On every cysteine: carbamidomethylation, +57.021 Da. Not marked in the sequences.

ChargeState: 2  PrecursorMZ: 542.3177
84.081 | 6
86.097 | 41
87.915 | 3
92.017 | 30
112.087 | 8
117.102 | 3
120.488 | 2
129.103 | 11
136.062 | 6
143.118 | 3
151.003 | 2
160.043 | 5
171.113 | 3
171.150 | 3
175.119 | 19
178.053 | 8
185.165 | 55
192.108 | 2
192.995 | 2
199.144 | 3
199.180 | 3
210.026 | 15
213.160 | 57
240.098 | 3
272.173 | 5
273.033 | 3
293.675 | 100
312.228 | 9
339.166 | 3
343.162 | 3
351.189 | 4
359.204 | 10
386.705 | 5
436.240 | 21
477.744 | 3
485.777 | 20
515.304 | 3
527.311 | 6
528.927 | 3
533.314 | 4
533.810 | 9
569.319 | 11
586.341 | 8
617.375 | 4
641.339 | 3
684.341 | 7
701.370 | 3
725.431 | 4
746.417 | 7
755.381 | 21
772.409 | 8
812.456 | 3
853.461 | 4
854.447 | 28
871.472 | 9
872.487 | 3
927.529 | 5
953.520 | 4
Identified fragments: y1 = 175.119; y2 = 272.173; y3 = 359.204; y4 = 515.304; y5 = 586.341; y5^2 = 293.675; y6 = 701.370; y6^2 = 351.189; y7 = 772.409; y7^2 = 386.705; y8 = 871.472; y8^2 = 436.240; y9^2 = 485.777; b2 = 213.160; b3 = 312.228; b7 = 725.431; b8 = 812.456; y6-17 = 684.341; y7-17 = 755.381; y8-18 = 853.461; y8-17 = 854.447; y9-17 = 953.520; a2 = 185.165; parent-18^2 = 533.314; parent-17^2 = 533.810; int. VA-28 = 143.118; int. VA = 171.113; int. VV-28 = 171.150; int. VV = 199.144; imm. L/I = 86.097; imm. R-17 = 112.087
Candidate sequences:
* IVVADARSPR	secure, 99%
Elemental formula: C46H82N16O14
Theoretical neutral mass: 1082.6196 Da
Precursor error: +1.1 ppm
Intensity explained: 76%
Cleavages seen: 9 of 9
Source protein: Small ribosomal subunit protein bS16 (rpsP, P66439)
Location: 20-29

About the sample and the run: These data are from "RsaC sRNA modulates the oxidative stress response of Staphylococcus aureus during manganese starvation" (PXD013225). Source species: Staphylococcus aureus. Cytoplasmic protein extracts from cells grown 6 h, trypsin digestion, label-free spectral count nanoLC-MS/MS (TripleTOF 5600 or Q Exactive), in triplicate. The sample: material: cytoplasmic proteins; method: label-free nanoLC-MS/MS. The enzyme used for digestion was trypsin.